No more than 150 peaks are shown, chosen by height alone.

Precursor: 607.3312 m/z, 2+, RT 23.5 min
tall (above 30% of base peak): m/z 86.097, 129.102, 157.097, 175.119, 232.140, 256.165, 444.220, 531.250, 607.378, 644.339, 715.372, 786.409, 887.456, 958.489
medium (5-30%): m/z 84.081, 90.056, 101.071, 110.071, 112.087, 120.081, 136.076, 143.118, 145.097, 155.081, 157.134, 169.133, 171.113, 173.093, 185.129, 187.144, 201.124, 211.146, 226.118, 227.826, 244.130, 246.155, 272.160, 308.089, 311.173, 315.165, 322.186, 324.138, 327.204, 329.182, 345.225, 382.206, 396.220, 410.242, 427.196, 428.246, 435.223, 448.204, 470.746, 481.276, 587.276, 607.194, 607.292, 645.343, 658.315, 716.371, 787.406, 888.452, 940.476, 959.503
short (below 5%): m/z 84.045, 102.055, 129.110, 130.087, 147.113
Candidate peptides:
* GVVATAAISPDGR, 0.99
Modifications: none | Formula: C51H88N16O18 | Theoretical neutral mass: 1212.6463 Da | Error: +1.3 ppm | Intensity explained: 75% | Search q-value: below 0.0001 | Protein: WD domain G-beta repeat protein (MXAN_0752, Q1DEA5) | Organism: Myxococcus xanthus | Residues whose order the peaks leave open: G1-V2, P10-D11
Interpreted peaks: 531.250 [y5]; 232.140 [y2]; 715.372 [y7]; 86.097 [Imm-L/I]; 256.165 [b3]; 786.409 [y8]; 644.339 [y6]; 887.456 [y9]; 129.102 [a2]; 958.489 [y10]; 157.097 [b2]; 444.220 [y4]; 175.119 [y1]; 173.093 [internal AT]; 145.097 [internal AT-CO]; 716.371 [y7 isotope]; 171.113 [internal VA]; 143.118 [internal VA-CO]; 157.134 [internal AI-CO]; 888.452 [y9 isotope]; 201.124 [internal IS]; 327.204 [b4]; 410.242 [b5-H2O]; 185.129 [internal AI]; 244.130 [internal ATA]; 481.276 [b6-H2O]; 226.118 [internal ATA-H2O]; 155.081 [internal AT-H2O]; 428.246 [b5]; 470.746 [y10-H2O^2]; 940.476 [y10-H2O]; 645.343 [y6 isotope]; 272.160 [internal VAT]; 112.087 [Imm-R-NH3]; 315.165 [internal ATAA]; 435.223 [y9-H2O^2]; 787.406 [y8 isotope]; 427.196 [y4-NH3]

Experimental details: Taxonomy: Myxococcus xanthus DK 1622. Conditions of this sample: strain: DK1622 derivative. Protease used: trypsin. Source instrument: Q Exactive.